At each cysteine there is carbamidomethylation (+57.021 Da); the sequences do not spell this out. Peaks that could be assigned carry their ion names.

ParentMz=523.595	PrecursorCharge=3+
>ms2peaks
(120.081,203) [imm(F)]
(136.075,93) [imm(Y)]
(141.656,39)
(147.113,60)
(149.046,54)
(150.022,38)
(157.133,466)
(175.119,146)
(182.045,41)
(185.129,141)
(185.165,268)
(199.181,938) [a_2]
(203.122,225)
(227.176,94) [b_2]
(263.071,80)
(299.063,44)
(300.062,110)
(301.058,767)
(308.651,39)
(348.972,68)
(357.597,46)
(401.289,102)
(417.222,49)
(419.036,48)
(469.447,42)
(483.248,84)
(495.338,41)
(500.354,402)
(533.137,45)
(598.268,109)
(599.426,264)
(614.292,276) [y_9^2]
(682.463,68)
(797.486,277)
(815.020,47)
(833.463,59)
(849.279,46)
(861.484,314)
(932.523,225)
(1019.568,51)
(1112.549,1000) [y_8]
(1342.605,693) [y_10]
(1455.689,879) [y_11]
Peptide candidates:
- LLDDYRLDRENF - fairly high, 90%
Intensity explained: 46%
Cleavages seen: 4 of 11
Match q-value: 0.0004
Taxon: Nitrososphaera viennensis
Neutral mass: 1567.763 Da
Residues whose order the peaks leave open: Y5-F12

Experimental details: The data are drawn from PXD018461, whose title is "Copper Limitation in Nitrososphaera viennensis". The sample was prepared from Nitrososphaera viennensis EN76. The protease here was trypsin. Instrument of acquisition: Q Exactive Plus. Fragments with a clear isotope pattern were recalculated as singly charged ions.